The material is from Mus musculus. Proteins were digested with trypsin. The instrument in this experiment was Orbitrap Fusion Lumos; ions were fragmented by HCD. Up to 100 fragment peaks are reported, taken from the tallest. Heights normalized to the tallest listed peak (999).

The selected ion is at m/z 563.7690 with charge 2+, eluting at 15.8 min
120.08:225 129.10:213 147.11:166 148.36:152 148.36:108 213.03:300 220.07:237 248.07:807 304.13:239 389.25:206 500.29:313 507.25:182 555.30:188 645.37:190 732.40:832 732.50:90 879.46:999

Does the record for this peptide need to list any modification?
Yes. Modification list: carbamidomethylation on C2 and a diglycine remnant of ubiquitin on K7.

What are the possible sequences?
SC[+57.0215]FSQQK[+114.0429]K
How sure: 99%
Other candidates: nothing close

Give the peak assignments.
* 120.08 = imm F
* 129.10 = y1-H2O
* 147.11 = y1
* 220.07 = a2
* 248.07 = b2
* 389.25 = y2
* 645.37 = y4
* 732.40 = y5
* 879.46 = y6

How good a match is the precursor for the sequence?
theoretical_mz=563.7691; error=-0.2 ppm.